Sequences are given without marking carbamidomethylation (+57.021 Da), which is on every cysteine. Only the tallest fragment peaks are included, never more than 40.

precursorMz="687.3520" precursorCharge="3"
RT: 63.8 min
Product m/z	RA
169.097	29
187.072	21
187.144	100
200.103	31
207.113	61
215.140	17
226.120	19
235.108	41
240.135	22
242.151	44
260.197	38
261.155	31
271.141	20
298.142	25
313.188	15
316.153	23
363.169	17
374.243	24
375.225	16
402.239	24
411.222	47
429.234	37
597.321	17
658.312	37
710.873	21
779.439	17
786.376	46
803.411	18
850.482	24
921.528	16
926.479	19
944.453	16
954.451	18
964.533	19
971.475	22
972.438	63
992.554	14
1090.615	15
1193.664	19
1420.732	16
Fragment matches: 187.144 -> a2, 215.140 -> b2, 226.120 -> int GPA, 240.135 -> int PAA, 261.155 -> y2, 374.243 -> y3, 658.312 -> b6, 779.439 -> y6, 786.376 -> b7, 850.482 -> y7, 921.528 -> y8, 954.451 -> b9-NH3, 971.475 -> y18-NH3(2+), 992.554 -> y9
Putative peptide: TIGRDDQQGPAAAQ[Deamidated]YIINK
Conf.: 0.70
Competing matches: TIGRDDQQGPAAAQYIIN[Deamidated]K - 0.10
The doubt is over which residue is modified.
Precursor neutral mass: 2059.034 Da

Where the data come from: organism=Cupriavidus metallidurans CH34. Conditions of this sample: medium: Tris-buffered mineral salt medium with sodium gluconate. Protein digestion was performed with trypsin. Instrument: Orbitrap Exploris 480 (fragmentation by HCD).